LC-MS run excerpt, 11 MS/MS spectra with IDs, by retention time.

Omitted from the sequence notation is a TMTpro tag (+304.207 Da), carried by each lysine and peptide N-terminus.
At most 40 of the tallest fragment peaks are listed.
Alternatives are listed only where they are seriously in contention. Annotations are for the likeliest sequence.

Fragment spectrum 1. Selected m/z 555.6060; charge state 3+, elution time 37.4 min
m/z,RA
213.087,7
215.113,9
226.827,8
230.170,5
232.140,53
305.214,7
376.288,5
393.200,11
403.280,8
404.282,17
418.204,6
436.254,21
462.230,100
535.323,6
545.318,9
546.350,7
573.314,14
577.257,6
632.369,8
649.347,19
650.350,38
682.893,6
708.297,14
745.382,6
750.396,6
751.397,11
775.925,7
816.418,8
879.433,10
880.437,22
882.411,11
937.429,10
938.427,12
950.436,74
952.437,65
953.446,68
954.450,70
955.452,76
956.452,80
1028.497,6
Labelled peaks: b1 (436.254); b2 (573.314); b4²⁺ (393.200); y7-CH4SO (745.382); y8-CH4SO (816.418); y10-CH4SO (1028.497); a2 (545.318); whole tag (305.214)
Top hit: MHPDASEATM(ox)VR
Reliability: 90%
Other candidates: none
Another precursor seems to contribute: VMDTEGR/2 at m/z 556.29, with y2 (232.140); y4 (462.230); b2 (535.323); y5 (577.257); b3 (650.350); y6 (708.297); b4 (751.397); b5 (880.437)

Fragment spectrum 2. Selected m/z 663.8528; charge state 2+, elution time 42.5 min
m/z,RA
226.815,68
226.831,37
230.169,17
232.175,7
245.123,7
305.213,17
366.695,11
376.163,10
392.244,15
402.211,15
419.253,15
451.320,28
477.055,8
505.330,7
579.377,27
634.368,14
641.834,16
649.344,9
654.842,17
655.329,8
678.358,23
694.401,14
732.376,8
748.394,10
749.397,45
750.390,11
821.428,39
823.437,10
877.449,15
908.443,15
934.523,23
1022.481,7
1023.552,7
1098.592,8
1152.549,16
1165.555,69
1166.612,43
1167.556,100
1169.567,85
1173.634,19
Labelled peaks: y6 (678.358); y8 (908.443); b1 (419.253); b3 (649.344); b4 (750.390); b5 (821.428); b6 (934.523); y2-NH3 (245.123); y3-NH3 (376.163); b4-H2O (732.376); prec-H2O²⁺ (654.842); prec-NH3²⁺ (655.329); whole tag (305.213)
Top hit: NTETAIMSR
Reliability: 99%
Other candidates: none

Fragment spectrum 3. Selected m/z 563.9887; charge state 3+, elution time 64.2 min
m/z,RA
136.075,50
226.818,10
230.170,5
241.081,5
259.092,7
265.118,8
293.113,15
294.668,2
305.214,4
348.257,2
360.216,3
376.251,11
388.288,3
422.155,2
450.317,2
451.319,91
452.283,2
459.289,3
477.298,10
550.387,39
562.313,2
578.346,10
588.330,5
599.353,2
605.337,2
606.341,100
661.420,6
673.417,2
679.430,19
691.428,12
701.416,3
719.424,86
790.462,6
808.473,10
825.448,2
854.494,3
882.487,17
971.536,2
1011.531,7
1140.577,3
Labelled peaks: y1 (451.319); y2 (550.387); y3 (679.430); y4 (808.473); y5 (971.536); b1 (376.251); b2 (477.298); b3 (606.341); b4 (719.424); b5 (882.487); b6 (1011.531); b7 (1140.577); y3-H2O (661.420); y4-H2O (790.462); b2-H2O (459.289); b3-H2O (588.330); b4-H2O (701.416); a1 (348.257); a3 (578.346); a4 (691.428); a5 (854.494); EE-H2O internal (241.081); EE internal (259.092); YE-CO internal (265.118); YE internal (293.113); YEE internal (422.155); immonium Y (136.075); whole tag (305.214)
Top hit: ATEIYEEVK
Reliability: 99%
Other candidates: none

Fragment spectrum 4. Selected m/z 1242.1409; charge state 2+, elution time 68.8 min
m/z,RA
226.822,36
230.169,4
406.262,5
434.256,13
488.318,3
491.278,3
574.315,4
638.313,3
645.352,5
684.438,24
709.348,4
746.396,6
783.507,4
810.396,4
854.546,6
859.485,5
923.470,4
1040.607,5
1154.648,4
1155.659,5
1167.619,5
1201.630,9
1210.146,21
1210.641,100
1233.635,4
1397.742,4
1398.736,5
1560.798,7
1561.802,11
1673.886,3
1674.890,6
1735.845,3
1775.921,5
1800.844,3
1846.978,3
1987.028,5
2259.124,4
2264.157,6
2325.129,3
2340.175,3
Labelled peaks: y4 (488.318); y6 (684.438); y7 (783.507); y8 (854.546); y10 (1040.607); y11 (1154.648); y13 (1397.742); y14 (1560.798); y15 (1673.886); b1 (434.256); b2 (491.278); b3 (638.313); b4 (709.348); b5 (810.396); b3-CH4SO (574.315); b4-CH4SO (645.352); b5-CH4SO (746.396); b6-CH4SO (859.485); b14-CH4SO (1735.845); a1 (406.262); prec-CH4SO²⁺ (1210.146); prec-NH3²⁺ (1233.635); y11 13C (1155.659); y13 13C (1398.736); y14 13C (1561.802)
Top hit: EGM(ox)ATIYNENGEAVPVTVLR
Reliability: 99%
Other candidates: none

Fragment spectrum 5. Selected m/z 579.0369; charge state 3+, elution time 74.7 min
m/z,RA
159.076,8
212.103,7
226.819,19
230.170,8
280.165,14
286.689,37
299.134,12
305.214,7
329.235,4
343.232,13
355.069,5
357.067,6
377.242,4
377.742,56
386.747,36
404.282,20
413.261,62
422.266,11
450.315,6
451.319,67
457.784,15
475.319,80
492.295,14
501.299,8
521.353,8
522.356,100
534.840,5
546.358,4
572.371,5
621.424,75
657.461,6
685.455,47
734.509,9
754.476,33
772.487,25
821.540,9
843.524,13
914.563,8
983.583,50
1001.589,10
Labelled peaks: y1 (451.319); y2 (522.356); y3 (621.424); y4 (734.509); y5 (821.540); b1 (404.282); b2 (475.319); b3 (572.371); b4 (685.455); b5 (772.487); b6 (843.524); b7 (914.563); b8 (1001.589); b5-H2O (754.476); b8-H2O (983.583); a4 (657.461); SA internal (159.076); whole tag (305.214)
Top hit: VAPISAASIVAK
Reliability: 99%
Other candidates: none

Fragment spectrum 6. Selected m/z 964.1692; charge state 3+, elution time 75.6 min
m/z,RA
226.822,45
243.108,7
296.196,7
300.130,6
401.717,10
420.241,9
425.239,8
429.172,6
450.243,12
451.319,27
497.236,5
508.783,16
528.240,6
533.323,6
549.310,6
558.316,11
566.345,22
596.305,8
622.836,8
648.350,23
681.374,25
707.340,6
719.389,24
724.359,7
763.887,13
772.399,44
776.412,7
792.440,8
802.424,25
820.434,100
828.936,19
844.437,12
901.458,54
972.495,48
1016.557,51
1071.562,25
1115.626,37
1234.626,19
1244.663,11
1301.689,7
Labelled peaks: y1 (451.319); y2 (566.345); y3 (681.374); y4 (844.437); y5 (901.458); y6 (972.495); y7 (1071.562); y8 (1234.626); b1 (420.241); b2 (533.323); b3 (648.350); b4 (719.389); b5 (820.434); b7 (1016.557); b8 (1115.626); b9 (1244.663); b10 (1301.689); b5-H2O (802.424); a5 (792.440); NQ internal (243.108); PVV internal (296.196); GNQ internal (300.130); PVVE internal (425.239); EGNQ internal (429.172); PVVEGN internal (596.305)
Top hit: DIDATPVVEGNQLYVAGYDDK
Reliability: 99%
Other candidates: none

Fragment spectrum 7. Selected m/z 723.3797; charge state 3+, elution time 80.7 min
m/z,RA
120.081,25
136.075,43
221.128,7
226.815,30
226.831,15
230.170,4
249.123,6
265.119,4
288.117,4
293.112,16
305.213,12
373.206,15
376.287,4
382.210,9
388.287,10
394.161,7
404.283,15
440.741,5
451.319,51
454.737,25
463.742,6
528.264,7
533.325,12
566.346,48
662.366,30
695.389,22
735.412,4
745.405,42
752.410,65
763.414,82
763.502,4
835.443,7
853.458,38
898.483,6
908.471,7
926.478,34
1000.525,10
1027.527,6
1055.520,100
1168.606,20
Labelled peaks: y1 (451.319); y2 (566.346); y3 (695.389); y4 (752.410); y5 (853.458); y6 (1000.525); b1 (404.283); b2 (533.325); b3 (662.366); b4 (763.414); b5 (926.478); b6 (1055.520); b7 (1168.606); y5-H2O (835.443); b4-H2O (745.405); b5-H2O (908.471); a1 (376.287); a5 (898.483); a6 (1027.527); FT-CO internal (221.128); FT internal (249.123); TY internal (265.119); TGE internal (288.117); YE internal (293.112); ETY internal (394.161); immonium F (120.081); immonium Y (136.075); whole tag (305.213)
Top hit: VEETYELFTGEDK
Reliability: 99%
Other candidates: none

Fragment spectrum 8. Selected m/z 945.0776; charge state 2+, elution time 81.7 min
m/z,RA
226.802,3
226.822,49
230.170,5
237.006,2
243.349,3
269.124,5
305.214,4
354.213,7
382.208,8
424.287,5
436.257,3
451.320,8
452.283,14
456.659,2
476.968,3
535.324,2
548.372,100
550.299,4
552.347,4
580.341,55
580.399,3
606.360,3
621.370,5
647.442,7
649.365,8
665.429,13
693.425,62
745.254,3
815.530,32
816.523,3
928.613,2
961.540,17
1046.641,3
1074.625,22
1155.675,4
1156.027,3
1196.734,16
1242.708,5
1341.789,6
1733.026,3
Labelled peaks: y1 (451.320); y2 (548.372); y3 (647.442); y5 (815.530); y6 (928.613); y9 (1196.734); b1 (452.283); b2 (580.341); b3 (693.425); b6 (961.540); b7 (1074.625); b9 (1242.708); b10 (1341.789); a1 (424.287); a2 (552.347); a3 (665.429); PGN internal (269.124); IPGN internal (382.208); PGNIPA internal (550.299); whole tag (305.214)
Top hit: FQIPGNIPAVPK
Reliability: 99%
Other candidates: none

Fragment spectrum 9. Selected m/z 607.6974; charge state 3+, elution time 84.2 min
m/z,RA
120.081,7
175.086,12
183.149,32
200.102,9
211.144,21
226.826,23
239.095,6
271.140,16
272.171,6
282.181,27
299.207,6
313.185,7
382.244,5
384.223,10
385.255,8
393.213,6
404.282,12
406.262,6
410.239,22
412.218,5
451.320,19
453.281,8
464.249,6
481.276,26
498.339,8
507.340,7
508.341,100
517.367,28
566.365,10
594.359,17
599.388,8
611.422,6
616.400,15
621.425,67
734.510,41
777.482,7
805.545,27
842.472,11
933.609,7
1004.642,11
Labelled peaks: y2 (272.171); y3 (385.255); y4 (498.339); y5 (611.422); b1 (406.262); b3 (616.400); immonium F (120.081)
Top hit: TPLFTTSSAIIIPR
Reliability: 90%
Other candidates: none

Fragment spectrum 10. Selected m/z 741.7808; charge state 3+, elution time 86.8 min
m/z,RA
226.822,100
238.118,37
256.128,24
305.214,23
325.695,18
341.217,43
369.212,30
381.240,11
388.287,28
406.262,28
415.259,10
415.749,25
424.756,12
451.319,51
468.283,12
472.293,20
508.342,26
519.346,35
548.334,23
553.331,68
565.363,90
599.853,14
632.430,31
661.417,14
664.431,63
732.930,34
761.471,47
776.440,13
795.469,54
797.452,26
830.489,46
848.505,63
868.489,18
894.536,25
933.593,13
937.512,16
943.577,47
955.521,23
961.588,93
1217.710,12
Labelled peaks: y1 (451.319); y2 (565.363); y3 (664.431); y4 (795.469); y5 (894.536); b1 (406.262); b2 (519.346); b3 (632.430); b4 (761.471); b5 (848.505); b6 (961.588); y2-NH3 (548.334); b5-H2O (830.489); b6-H2O (943.577); a6 (933.593); PTG-H2O internal (238.118); PTG internal (256.128); LPTG internal (369.212); PTGIV internal (468.283); whole tag (305.214)
Top hit: TIIESLPTGIVMVNK
Reliability: 99%
Other candidates: none

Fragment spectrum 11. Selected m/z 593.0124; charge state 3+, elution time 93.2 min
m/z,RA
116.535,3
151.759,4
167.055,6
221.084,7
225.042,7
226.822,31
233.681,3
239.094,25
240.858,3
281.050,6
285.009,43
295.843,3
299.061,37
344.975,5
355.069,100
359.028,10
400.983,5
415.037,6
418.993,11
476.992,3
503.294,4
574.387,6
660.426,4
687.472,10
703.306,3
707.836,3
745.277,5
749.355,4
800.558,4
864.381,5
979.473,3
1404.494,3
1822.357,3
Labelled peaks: y4 (503.294); y6 (749.355); y7 (864.381); b3 (574.387); b4 (687.472); b5 (800.558)
Top hit: IVGLIIDMDSLQR
Reliability: 90%
Other candidates: none

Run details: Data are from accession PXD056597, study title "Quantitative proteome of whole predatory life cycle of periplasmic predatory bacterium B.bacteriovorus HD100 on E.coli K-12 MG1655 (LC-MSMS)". Origin (species): Bdellovibrio bacteriovorus HD100. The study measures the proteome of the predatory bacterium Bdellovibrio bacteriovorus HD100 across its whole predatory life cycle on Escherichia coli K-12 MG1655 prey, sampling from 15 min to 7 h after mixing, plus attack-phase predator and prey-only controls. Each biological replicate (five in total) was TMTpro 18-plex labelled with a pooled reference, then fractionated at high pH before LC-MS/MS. The peptides come from proteins digested with trypsin. Spectra were acquired on Orbitrap Fusion Lumos.